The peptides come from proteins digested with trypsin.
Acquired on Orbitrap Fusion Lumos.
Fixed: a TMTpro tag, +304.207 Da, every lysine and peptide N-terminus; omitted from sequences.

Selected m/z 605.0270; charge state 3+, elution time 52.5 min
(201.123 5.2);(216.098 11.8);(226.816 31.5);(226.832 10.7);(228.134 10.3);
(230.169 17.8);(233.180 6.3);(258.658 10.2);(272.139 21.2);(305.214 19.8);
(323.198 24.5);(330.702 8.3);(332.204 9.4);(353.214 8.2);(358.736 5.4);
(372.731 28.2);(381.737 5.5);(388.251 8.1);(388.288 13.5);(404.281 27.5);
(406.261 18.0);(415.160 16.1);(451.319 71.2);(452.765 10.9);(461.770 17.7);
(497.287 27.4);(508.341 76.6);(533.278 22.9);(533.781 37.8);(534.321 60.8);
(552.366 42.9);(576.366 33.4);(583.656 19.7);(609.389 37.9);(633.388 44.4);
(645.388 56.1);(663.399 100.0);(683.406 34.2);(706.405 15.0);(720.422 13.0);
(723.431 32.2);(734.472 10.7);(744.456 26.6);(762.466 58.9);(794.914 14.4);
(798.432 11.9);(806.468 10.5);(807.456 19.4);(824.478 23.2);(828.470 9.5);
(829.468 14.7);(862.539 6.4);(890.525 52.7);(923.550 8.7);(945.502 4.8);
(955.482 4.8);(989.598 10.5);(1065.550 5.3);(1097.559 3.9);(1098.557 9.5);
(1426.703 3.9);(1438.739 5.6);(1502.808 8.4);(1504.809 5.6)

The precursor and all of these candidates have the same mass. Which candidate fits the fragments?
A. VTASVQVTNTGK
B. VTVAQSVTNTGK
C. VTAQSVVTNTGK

A, sequence VTASVQVTNTGK. b and y ions matched to peaks: 12 for A, 9 for B and 10 for C.

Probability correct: 99%
Labelled peaks:
m/z 201.12: int. VT
m/z 216.10: int. TN
m/z 228.13: int. VQ
m/z 305.21: whole tag
m/z 353.21: y4-H2O^2+
m/z 404.28: b1
m/z 451.32: y1
m/z 508.34: y2
m/z 576.37: b3
m/z 609.39: y3
m/z 645.39: b4-H2O
m/z 663.40: b4
m/z 706.41: y4-NH3
m/z 723.43: y4
m/z 734.47: a5
m/z 744.46: b5-H2O
m/z 762.47: b5
m/z 806.47: y5-H2O
m/z 807.46: y5-NH3
m/z 824.48: y5
m/z 890.53: b6
m/z 923.55: y6
m/z 989.60: b7